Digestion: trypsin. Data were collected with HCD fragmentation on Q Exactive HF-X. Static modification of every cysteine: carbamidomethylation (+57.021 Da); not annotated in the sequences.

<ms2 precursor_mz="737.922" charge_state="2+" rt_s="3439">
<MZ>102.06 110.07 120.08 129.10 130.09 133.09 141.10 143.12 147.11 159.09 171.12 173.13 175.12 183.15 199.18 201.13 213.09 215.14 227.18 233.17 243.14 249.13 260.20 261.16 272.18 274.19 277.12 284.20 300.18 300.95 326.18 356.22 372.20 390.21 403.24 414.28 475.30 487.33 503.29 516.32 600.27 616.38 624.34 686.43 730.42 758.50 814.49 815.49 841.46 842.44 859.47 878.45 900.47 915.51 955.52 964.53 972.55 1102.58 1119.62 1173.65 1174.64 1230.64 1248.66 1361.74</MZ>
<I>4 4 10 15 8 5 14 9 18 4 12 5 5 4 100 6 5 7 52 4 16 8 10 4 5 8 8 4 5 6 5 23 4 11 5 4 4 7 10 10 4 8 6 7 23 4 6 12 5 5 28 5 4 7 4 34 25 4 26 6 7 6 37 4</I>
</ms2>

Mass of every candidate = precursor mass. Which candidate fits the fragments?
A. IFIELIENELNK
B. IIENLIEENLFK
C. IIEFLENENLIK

(C)

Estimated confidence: very strong, 99%
Ions assigned: 102.06 = imm. E, 120.08 = imm. F, 129.10 = y1-H2O, 130.09 = y1-NH3, 147.11 = y1, 199.18 = a2, 215.14 = int(IE-CO), 227.18 = b2, 233.17 = int(FL-CO), 243.14 = int(IE), 249.13 = int(EF-CO), 260.20 = y2, 261.16 = int(FL), 277.12 = int(EF), 356.22 = b3, 372.20 = int(IEF-H2O), 390.21 = int(IEF), 475.30 = a4, 487.33 = y4, 503.29 = b4, 616.38 = b5, 730.42 = y6, 841.46 = b7-H2O, 842.44 = b7-NH3, 859.47 = b7, 955.52 = y8-NH3, 972.55 = y8, 1102.58 = y9-NH3, 1119.62 = y9, 1230.64 = y10-H2O, 1248.66 = y10, 1361.74 = y11
Likely interfering peptide: GLLPGYRPELSLNNGIIEVR, 3+, precursor 737.43. Ions: 171.12 = b2, 175.12 = y1, 274.19 = y2, 284.20 = b3, 403.24 = y3, 516.32 = y4, 686.43 = y6